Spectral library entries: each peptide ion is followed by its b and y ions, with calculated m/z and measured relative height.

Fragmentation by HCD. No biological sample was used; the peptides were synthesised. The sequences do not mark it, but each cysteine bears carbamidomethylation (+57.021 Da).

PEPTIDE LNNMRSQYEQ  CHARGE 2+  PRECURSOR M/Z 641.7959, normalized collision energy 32
147.076 (34) y1
228.134 (54) b2
276.119 (10) y2
342.177 (24) b3
422.708 (11) b7++
473.218 (10) b4
504.240 (9) b8++
568.761 (9) b9++
629.319 (27) b5
716.351 (17) b6
810.374 (32) y6
844.409 (100) b7
941.415 (19) y7
1007.473 (71) b8
1055.458 (58) y8
1136.515 (84) b9
1169.500 (14) y9

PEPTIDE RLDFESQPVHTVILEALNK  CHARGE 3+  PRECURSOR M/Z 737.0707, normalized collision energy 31
147.113 (64) y1
261.156 (100) y2
374.240 (9) y3
374.685 (18) b6++
385.219 (27) b3
438.714 (9) b7++
445.277 (27) y4
487.241 (9) b8++
532.288 (18) b4
569.335 (36) y10++
574.320 (18) y5
605.304 (82) b10++
655.828 (91) b11++
661.330 (45) b5
667.396 (36) y12++
687.404 (27) y6
705.362 (82) b12++
748.362 (27) b6
761.904 (100) b13++
800.488 (27) y7
818.446 (36) b14++
876.421 (100) b7
882.968 (91) b15++
899.556 (27) y8
912.996 (9) y16++
918.486 (82) b16++
970.510 (18) y17++
975.028 (18) b17++
1000.604 (55) y9
1072.542 (82) b9
1137.663 (36) y10

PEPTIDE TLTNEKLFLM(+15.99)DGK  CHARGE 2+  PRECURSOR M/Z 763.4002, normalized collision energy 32
147.113 (34) y1
204.134 (100) y2
215.139 (97) b2
316.187 (18) b3
319.161 (56) y3
466.197 (42) y4
559.272 (19) b5
579.281 (41) y5
605.810 (22) y10++
656.334 (97) y11++
712.876 (19) y12++
726.349 (59) y6
800.451 (37) b7
839.433 (70) y7
947.520 (22) b8
967.528 (32) y8
1060.604 (14) b9
1096.571 (23) y9
1210.614 (22) y10
1311.661 (52) y11

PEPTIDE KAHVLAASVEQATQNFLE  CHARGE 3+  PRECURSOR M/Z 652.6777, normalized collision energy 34
148.060 (100) y1
200.139 (2) b2
261.145 (54) y2
310.698 (3) b6++
337.198 (3) b3
346.216 (3) b7++
389.732 (6) b8++
436.267 (6) b4
439.266 (3) b9++
503.788 (6) b10++
549.351 (4) b5
567.817 (9) b11++
603.336 (10) b12++
620.388 (4) b6
653.859 (7) b13++
691.425 (7) b7
717.889 (5) b14++
774.910 (9) b15++
778.457 (6) b8
877.525 (4) b9
1006.568 (4) b10
1134.627 (2) b11
1205.664 (2) b12